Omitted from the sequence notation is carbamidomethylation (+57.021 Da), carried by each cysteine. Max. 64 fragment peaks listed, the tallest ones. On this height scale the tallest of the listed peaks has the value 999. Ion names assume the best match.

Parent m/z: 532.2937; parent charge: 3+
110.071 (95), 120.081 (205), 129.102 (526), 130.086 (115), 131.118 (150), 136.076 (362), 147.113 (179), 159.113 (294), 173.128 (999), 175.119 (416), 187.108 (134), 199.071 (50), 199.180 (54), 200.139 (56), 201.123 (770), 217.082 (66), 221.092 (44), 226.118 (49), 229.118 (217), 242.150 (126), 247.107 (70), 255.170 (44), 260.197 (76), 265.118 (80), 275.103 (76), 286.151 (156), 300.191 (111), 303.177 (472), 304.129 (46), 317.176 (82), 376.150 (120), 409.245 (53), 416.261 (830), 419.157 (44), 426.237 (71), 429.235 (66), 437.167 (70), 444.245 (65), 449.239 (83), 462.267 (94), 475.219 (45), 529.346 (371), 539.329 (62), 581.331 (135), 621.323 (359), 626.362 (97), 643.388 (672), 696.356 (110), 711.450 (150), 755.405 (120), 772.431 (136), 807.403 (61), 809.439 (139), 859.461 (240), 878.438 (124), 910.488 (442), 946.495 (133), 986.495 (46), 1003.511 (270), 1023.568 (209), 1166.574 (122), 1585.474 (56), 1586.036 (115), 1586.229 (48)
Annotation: y1 +K (147.113), y2 +I (260.197), y5 +SSF (581.331), y6 +D (696.356), y7 +L (809.439), y8 +T (910.488), y9 +L (1023.568), b2 +IQ (242.150), y1-H2O (129.102), y1-NH3 (130.086), imm(F) (120.081)
Suggested sequence: IQSDKLTLDSSFIK
Match confidence: good, 90%
Other candidates: n/a
Modified residues: none; Molecular formula: C71H119N17O24; Intensity explained: 19%; Bond coverage: 8 of 13; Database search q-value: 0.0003; Protein match: Acyl carrier protein (G4VSN6); Residues: 74-87; Taxon: Schistosoma mansoni; Stretches of unproven order: I1-Q2, S3-K5, S10-F12
Probable second peptide in the scan: SLVEYGSSENLIQR, charge 3, m/z 532.27; its peaks: y1 (175.119), b2 (201.123), b3 (300.191), y2 (303.177), y3 (416.261), b4 (429.235), y4 (529.346), y5 (643.388), y6 (772.431), y7 (859.461), y8 (946.495), y9 (1003.511), y10 (1166.574)

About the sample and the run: Derived from Schistosoma mansoni. Sample details: material: esophageal fragment; time: adult, 45 days after mouse infection. The digesting enzyme was trypsin.